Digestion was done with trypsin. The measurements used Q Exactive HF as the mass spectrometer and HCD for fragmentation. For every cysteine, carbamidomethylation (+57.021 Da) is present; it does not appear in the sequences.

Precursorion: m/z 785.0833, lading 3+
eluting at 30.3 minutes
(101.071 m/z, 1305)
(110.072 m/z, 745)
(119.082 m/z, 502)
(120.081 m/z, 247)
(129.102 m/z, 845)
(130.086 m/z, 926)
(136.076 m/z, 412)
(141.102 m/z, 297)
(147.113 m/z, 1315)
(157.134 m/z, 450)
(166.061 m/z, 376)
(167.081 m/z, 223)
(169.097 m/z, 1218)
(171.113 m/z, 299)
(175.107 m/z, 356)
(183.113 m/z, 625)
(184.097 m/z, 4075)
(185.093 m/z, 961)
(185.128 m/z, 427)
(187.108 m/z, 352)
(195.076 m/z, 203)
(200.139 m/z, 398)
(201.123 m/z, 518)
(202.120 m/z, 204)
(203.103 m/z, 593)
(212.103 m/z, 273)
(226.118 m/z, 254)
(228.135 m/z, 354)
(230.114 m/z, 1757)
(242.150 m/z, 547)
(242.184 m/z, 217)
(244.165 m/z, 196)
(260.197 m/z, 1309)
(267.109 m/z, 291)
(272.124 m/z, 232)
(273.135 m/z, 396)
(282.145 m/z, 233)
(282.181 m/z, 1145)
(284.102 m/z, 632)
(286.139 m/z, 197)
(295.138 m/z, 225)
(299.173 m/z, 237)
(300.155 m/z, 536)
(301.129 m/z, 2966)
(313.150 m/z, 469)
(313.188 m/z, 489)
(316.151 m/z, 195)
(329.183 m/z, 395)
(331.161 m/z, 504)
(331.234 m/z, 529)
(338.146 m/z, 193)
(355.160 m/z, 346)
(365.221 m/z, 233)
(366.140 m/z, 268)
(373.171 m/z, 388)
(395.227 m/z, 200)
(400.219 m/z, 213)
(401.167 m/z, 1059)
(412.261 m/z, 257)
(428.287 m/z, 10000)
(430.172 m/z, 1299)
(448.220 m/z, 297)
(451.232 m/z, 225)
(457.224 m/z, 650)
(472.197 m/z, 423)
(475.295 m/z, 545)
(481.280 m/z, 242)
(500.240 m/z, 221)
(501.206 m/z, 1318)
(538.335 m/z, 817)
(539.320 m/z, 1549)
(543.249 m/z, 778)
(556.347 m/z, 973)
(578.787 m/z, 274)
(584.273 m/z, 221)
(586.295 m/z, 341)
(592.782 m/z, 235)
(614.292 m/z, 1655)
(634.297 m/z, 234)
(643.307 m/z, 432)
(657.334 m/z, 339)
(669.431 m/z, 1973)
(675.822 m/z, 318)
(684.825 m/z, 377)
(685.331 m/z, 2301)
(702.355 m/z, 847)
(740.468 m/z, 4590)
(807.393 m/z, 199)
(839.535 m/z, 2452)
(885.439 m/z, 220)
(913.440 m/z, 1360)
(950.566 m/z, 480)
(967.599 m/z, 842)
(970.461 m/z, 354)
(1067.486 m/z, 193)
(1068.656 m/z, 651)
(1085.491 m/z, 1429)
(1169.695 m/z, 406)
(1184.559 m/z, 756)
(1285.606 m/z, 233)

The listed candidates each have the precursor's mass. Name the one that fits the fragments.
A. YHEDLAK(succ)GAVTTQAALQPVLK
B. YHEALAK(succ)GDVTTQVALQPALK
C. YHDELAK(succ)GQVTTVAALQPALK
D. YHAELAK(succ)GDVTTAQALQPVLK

Candidate B.

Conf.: confident, 99%
Ions assigned:
mz,ion
428.29,y4
740.47,y7
301.13,b2
839.54,y8
685.33,b6
669.43,y6
230.11,internal TQ
614.29,b5
539.32,y5-NH3
1085.49,b9
913.44,b7
501.21,b4
147.11,y1
260.20,y2
101.07,immonium Q
430.17,b3
169.10,internal PA
282.18,internal PAL
401.17,internal K(succ)GD
556.35,y5
185.09,internal TT-H2O
130.09,y1-NH3
129.10,y1-H2O
967.60,y9
543.25,b9++
1184.56,b10
110.07,immonium H
457.22,b7++
183.11,internal VT-H2O
203.10,internal TT
242.15,internal LQ
300.16,internal AK(succ)
331.23,y3
201.12,internal VT
331.16,internal TTQ
313.19,internal ALQ
950.57,y9-NH3
313.15,internal TTQ-H2O
157.13,internal AL-CO
643.31,b11++
185.13,internal AL
136.08,immonium Y
1169.70,y11
200.14,internal QV-CO
273.14,a2
329.18,internal TQV
373.17,internal GDVT
684.83,b12-H2O++
175.11,internal TT-CO
228.14,internal QV
970.46,b8
586.30,a5
657.33,a6
171.11,internal VA
448.22,b7-H2O++
141.10,internal PA-CO
267.11,internal HE
212.10,internal TQ-H2O
226.12,internal QP
299.17,internal QVA
592.78,b10++
634.30,b11-H2O++
1285.61,b11
272.12,internal GDV
451.23,internal HEAL
584.27,b10-NH3++
242.18,y2-H2O
400.22,internal TQVA
202.12,internal TQ-CO
807.39,b14++
286.14,internal K(succ)G
316.15,internal DVT
338.15,internal HEA
1067.49,b9-H2O